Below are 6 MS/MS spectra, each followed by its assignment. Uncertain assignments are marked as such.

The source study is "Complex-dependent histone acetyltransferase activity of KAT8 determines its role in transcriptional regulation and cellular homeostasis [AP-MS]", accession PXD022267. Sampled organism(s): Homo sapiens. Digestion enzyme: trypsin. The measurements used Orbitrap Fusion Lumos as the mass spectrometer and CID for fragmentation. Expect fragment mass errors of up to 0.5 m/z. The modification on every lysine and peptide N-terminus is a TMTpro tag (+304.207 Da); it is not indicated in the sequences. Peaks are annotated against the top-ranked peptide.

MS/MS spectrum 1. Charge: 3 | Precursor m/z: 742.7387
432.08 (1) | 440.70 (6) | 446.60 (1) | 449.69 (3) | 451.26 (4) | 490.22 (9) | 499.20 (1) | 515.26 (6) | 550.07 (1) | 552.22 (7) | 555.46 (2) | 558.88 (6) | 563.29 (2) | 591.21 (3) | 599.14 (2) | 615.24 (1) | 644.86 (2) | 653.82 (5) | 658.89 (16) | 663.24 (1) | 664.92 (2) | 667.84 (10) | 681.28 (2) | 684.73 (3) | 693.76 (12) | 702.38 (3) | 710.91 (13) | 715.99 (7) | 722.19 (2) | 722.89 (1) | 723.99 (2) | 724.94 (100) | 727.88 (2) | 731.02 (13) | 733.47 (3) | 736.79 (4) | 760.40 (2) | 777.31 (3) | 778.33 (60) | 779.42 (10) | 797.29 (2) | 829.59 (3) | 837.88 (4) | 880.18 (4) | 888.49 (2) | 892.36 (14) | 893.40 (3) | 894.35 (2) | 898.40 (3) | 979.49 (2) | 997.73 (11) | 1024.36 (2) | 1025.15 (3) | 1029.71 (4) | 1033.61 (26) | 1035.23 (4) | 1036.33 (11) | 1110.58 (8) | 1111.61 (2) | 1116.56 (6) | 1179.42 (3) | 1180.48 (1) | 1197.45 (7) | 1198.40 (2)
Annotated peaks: 724.94 (b11^2) | 778.33 (y4) | 658.89 (b10-18^2) | 892.36 (y5) | 779.42 (y4 13C) | 667.84 (b10^2) | 490.22 (b7-18^2) | 1110.58 (b8) | 552.22 (y2) | 1197.45 (b9) | 1116.56 (y7) | 515.26 (y6^2) | 558.88 (y7^2) | 837.88 (b13^2) | 451.26 (y1) | 898.40 (b6) | 893.40 (y5 13C) | 681.28 (y3) | 1198.40 (b9 13C) | 1111.61 (b8 13C)
Candidate: SGNYATVISHNPETK
ID confidence: secure

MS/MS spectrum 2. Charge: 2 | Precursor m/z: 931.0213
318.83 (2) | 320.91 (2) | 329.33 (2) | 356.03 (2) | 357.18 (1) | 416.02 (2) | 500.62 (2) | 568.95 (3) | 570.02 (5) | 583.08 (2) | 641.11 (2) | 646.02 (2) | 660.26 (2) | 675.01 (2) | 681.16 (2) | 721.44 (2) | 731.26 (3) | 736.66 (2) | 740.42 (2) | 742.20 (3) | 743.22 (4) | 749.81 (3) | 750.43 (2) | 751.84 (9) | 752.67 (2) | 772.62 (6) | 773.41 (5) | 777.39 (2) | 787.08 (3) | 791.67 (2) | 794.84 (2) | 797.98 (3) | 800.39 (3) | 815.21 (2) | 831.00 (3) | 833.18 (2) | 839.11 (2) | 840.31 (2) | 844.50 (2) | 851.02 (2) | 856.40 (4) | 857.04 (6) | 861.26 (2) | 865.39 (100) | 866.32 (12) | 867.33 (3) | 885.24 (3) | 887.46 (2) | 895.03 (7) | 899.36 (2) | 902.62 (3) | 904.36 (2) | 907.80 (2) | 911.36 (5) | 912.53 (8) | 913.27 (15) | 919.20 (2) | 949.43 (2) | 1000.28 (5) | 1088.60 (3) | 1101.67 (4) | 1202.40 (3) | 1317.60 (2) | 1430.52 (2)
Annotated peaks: 1101.67 (b7) | 1088.60 (y10) | 844.50 (y8-17) | 660.26 (b3)
Candidate: NQILNLTTDNANIL
ID confidence: probable

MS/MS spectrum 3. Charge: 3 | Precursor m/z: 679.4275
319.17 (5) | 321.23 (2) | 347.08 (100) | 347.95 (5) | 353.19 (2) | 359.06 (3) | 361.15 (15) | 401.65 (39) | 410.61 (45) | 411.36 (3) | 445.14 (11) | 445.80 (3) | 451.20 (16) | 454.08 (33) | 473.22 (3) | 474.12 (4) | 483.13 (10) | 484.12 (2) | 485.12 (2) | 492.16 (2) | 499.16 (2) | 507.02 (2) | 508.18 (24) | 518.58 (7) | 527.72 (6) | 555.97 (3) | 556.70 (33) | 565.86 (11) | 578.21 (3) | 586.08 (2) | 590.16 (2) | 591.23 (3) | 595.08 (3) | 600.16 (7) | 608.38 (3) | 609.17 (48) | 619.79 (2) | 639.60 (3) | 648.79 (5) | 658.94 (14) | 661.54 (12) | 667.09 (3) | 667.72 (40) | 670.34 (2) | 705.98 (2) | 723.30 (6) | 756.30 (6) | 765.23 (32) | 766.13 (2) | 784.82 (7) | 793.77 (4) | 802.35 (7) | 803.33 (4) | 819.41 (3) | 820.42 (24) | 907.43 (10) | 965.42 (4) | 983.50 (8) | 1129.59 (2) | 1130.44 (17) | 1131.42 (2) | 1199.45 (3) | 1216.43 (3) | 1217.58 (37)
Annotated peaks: 609.17 (b9^2) | 401.65 (b5^2) | 1217.58 (b9) | 508.18 (y2) | 451.20 (y1) | 361.15 (y4^2) | 483.13 (y6^2) | 965.42 (y6)
Candidate: AIRVGVIGFPNVGK with an M+1 precursor
ID confidence: uncertain

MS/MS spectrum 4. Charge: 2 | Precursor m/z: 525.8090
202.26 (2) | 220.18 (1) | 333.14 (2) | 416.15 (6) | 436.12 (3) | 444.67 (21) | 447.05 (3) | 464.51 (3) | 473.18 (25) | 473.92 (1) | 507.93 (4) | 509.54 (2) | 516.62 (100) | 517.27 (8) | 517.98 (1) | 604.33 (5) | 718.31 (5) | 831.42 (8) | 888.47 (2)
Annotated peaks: 516.62 (parent-18^2) | 831.42 (b5) | 604.33 (b3) | 718.31 (b4) | 447.05 (y5) | 888.47 (b6) | 333.14 (y4) | 220.18 (y3)
Candidate: SLVNLGGS
ID confidence: secure

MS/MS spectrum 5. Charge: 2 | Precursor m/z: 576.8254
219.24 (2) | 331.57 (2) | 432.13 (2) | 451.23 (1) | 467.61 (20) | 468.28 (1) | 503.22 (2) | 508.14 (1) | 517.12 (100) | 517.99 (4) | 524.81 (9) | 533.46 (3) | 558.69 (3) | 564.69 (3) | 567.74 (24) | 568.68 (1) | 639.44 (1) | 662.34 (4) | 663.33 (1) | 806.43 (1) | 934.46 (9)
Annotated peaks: 567.74 (parent-18^2) | 934.46 (b7) | 533.46 (b2) | 219.24 (y2)
Candidate: DLTTAGAVT
ID confidence: favoured

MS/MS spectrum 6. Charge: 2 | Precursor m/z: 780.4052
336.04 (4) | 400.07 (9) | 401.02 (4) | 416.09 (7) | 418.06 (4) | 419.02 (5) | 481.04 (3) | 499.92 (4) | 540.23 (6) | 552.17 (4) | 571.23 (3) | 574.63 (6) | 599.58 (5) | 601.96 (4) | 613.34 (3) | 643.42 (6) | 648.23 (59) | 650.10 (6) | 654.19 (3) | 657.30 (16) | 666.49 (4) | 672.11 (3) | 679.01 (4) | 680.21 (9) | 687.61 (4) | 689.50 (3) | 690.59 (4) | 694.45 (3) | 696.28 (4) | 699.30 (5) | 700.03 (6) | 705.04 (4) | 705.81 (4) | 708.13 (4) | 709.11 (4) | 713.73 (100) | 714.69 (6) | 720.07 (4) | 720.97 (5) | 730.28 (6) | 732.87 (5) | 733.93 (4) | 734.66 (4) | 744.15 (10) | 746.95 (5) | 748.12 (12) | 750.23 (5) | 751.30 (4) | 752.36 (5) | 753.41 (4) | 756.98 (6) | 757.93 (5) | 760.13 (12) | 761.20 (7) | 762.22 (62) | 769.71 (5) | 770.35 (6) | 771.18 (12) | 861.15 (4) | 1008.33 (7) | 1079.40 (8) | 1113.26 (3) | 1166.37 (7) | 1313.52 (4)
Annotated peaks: 771.18 (parent-18^2) | 1079.40 (b7) | 1166.37 (b8) | 1008.33 (b6) | 699.30 (y6) | 552.17 (y5) | 1313.52 (b9) | 481.04 (y4)
Candidate: SLNNQFASFID
ID confidence: favoured